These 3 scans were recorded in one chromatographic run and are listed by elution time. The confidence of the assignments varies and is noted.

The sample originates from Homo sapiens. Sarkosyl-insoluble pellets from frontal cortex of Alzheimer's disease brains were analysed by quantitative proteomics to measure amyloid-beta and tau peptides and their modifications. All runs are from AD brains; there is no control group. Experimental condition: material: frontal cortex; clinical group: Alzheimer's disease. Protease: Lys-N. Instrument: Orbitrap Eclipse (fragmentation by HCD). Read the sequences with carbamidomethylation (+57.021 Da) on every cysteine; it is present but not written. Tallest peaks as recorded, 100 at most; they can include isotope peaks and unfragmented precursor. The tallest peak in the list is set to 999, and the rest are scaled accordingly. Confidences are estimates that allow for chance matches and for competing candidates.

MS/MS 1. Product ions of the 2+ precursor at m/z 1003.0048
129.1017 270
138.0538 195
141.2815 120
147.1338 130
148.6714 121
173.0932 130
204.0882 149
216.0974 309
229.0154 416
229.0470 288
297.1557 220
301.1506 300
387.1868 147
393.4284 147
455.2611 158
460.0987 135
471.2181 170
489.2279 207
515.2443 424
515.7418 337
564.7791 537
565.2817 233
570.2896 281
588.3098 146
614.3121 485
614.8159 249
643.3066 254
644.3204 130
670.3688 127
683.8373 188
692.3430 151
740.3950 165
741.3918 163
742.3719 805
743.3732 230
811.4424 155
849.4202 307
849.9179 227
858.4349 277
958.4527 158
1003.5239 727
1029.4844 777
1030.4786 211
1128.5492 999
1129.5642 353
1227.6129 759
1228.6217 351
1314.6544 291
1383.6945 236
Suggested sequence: KEQ(deam)ANAVSEAVVSSVNTVAT - 0.45 or KEQAN(deam)AVSEAVVSSVNTVAT - 0.45
The peaks do not settle the modification site.
Organism: Homo sapiens
Assignments under the best match:
mz,ion
387.1868,b3
643.3066,b6
742.3719,b7
958.4527,b9
1029.4844,b10
515.2443,b10++
1128.5492,b11
564.7791,b11++
1227.6129,b12
614.3121,b12++
1314.6544,b13
858.4349,b17++
173.0932,y2-H2O
692.3430,b14-H2O++
849.4202,b17-H2O++
216.0974,int(NT)
301.1506,int(SVN)
515.7418,b10++ 13C
565.2817,b11++ 13C
614.8159,b12++ 13C
743.3732,b7 13C
849.9179,b17-H2O++ 13C
1030.4786,b10 13C
1228.6217,b12 13C

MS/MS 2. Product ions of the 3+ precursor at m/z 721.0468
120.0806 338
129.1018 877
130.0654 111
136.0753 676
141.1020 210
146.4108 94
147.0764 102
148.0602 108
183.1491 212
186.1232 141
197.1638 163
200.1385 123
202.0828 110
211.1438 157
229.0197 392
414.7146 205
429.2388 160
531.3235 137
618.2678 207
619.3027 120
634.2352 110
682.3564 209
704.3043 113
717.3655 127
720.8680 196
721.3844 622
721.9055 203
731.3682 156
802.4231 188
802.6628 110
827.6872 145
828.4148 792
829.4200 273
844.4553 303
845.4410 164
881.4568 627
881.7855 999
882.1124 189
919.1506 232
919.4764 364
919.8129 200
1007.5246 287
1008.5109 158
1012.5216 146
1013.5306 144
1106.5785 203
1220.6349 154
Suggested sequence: KAFLASPEYVNLPINGN(deam)GKQ - 0.45 or KAFLASPEYVNLPIN(deam)GNGKQ - 0.45
The peaks do not settle the modification site.
Organism: Homo sapiens
Assignments under the best match:
mz,ion
147.0764,y1
731.3682,y7
828.4148,y8
414.7146,y8++
200.1385,b2
531.3235,b5
844.4553,b8
1007.5246,b9
1106.5785,b10
1220.6349,b11
1008.5109,y19-NH3++
183.1491,int(LP-CO)
186.1232,int(GK)
211.1438,int(LP)
120.0806,imm(F)
136.0753,imm(Y)
829.4200,y8 13C

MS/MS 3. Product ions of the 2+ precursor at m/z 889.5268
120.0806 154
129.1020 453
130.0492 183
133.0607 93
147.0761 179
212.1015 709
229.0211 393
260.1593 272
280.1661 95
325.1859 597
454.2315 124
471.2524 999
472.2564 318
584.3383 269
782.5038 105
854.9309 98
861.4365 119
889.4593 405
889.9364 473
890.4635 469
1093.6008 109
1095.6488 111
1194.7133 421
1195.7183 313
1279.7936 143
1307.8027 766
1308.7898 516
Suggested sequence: KLLGGVTIAQGGVLPNIQ - 0.90
Intensity explained: 60%
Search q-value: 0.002
Assignments:
mz,ion
147.0761,y1
260.1593,y2
471.2524,y4
584.3383,y5
782.5038,b8
1095.6488,b12
1194.7133,b13
1307.8027,b14
130.0492,y1-NH3
454.2315,y4-NH3
212.1015,int(PN)
325.1859,int(LPN)
472.2564,y4 13C
1195.7183,b13 13C